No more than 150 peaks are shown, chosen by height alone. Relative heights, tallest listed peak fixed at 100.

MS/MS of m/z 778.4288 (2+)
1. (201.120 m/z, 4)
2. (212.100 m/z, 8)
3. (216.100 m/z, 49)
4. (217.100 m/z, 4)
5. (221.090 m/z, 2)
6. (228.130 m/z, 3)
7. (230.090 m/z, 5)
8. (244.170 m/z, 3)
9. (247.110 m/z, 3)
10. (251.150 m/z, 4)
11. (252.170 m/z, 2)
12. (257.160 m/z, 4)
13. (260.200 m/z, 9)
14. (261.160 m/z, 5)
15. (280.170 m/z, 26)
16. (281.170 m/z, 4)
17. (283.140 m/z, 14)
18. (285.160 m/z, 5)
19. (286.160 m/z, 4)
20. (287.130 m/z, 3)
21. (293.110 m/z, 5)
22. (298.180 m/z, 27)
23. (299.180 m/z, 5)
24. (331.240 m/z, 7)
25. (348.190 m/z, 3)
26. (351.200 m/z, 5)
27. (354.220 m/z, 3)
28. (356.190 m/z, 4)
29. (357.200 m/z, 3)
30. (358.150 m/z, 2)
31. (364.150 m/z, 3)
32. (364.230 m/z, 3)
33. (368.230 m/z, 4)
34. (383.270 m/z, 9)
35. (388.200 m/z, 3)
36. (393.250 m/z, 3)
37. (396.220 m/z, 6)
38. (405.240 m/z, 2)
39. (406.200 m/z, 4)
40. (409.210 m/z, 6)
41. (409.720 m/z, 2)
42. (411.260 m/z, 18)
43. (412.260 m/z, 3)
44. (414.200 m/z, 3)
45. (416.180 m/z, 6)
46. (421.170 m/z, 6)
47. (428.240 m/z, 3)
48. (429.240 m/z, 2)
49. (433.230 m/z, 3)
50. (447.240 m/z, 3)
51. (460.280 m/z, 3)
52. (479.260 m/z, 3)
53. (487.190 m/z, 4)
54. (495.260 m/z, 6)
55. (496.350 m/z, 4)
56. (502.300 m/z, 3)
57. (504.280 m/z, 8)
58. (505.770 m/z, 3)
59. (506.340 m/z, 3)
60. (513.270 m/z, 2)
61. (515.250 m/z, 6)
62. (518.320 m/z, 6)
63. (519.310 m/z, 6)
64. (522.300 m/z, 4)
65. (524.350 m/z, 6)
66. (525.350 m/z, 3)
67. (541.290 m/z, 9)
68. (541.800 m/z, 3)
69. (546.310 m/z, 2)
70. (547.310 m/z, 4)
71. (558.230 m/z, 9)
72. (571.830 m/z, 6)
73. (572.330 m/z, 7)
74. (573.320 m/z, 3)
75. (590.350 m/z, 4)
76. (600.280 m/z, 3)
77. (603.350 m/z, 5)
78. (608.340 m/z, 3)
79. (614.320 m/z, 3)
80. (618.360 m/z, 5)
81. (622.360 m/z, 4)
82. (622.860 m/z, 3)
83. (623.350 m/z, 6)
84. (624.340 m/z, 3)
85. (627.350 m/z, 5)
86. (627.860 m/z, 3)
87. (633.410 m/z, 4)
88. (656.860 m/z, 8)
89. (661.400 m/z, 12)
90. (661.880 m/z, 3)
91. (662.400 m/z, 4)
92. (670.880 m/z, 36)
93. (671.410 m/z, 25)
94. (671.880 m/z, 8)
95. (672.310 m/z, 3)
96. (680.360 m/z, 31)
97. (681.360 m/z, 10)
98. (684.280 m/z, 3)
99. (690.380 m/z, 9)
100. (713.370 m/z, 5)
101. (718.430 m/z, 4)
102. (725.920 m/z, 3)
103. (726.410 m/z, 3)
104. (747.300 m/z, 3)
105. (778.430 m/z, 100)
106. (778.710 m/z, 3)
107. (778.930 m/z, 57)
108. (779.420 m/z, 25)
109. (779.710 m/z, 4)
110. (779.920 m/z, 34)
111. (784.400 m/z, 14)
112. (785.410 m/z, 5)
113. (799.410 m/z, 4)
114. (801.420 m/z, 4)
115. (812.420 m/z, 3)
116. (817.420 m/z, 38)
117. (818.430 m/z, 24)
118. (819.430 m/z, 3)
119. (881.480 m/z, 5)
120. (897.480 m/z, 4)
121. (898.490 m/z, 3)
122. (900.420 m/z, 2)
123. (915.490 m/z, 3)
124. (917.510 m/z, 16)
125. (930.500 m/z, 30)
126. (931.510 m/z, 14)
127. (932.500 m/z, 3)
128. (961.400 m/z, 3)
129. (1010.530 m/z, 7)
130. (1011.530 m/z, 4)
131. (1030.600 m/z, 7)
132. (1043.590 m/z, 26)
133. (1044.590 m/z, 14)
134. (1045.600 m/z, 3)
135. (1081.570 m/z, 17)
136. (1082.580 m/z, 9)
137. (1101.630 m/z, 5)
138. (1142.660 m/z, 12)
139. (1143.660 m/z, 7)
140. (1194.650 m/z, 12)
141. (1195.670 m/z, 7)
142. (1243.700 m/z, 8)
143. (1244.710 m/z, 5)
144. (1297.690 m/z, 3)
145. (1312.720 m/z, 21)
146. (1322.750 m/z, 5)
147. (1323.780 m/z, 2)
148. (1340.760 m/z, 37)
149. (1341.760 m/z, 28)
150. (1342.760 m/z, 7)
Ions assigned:
260.200 y(2) +IK
331.240 y(3) +A
460.280 y(4) +E
623.350 y(5) +Y
680.360 y(6) +G
817.420 y(7) +H
409.210 y(7)++
930.500 y(8) +L
1043.590 y(9) +I
522.300 y(9)++
1142.660 y(10) +V
571.830 y(10)++
1243.700 y(11) +T
622.360 y(11)++
1340.760 y(12) +P
670.880 y(12)++
216.100 b(2) +SQ
414.200 b(4) +PT
513.270 b(5) +V
799.410 y(7)-H2O
1322.750 y(12)-H2O
661.880 y(12)-H2O++
725.920 y(13)-H2O++
726.410 y(13)-NH3++
495.260 b(5)-H2O
608.340 b(6)-H2O
915.490 b(9)-H2O
285.160 a(3)
778.430 p++
251.150 internal LH
358.150 internal HGY
364.150 internal YEA
411.260 internal PTVI
421.170 internal GYEA
661.400 internal PTVILH
412.260 internal PTVI isotope
572.330 y(10)++ isotope
622.860 y(11)++ isotope
662.400 internal PTVILH isotope
681.360 y(6) isotope
778.930 p++ isotope
818.430 y(7) isotope
819.430 y(7) 2nd isotope
931.510 y(8) isotope
1044.590 y(9) isotope
1045.600 y(9) 2nd isotope
1143.660 y(10) isotope
1244.710 y(11) isotope
1341.760 y(12) isotope
1342.760 y(12) 2nd isotope
Peptide call: SQPTVILHGYEAIK [confident]
Modifications: none | Elemental formula: C71H114N18O21 | Error: +1.6 ppm | Intensity explained: 53% | Precursor neutral mass: 1554.843 Da | Cleavage: one end was not made by the enzyme

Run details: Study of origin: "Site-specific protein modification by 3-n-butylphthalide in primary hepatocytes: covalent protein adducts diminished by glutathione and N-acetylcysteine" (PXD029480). This one is from Rattus norvegicus. The proteins were cleaved with trypsin. Measurements were performed with Q Exactive HF-X as the instrument.